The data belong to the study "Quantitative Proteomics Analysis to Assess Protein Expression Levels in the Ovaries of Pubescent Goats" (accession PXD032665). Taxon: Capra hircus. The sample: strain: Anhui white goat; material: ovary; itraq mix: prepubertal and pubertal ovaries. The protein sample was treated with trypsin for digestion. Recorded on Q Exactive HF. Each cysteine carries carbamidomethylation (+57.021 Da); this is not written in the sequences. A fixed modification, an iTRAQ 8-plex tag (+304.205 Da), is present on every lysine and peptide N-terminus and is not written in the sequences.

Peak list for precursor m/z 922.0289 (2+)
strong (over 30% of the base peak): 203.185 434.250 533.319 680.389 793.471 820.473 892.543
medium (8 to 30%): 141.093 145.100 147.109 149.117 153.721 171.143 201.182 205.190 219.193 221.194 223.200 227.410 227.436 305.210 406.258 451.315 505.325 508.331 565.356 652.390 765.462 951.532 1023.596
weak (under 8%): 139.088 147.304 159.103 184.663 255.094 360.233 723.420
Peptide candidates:
* EVFLVMPTGGGK	0.99
Elemental formula: C70[13C]14H139N19[15N]2O22S
Monoisotopic mass: 1842.0535 Da
Bonds covered: 10 of 11
Neutral mass: 1842.043 Da
What each peak is: intact tag (305.210); a1 (406.258); b1 (434.250); y1 (451.315); a2 (505.325); y2 (508.331); b2 (533.319); y3 (565.356); a3 (652.390); b3 (680.389); y5 (723.420); b4 (793.471); y6 (820.473); b5 (892.543); y7 (951.532); b6 (1023.596)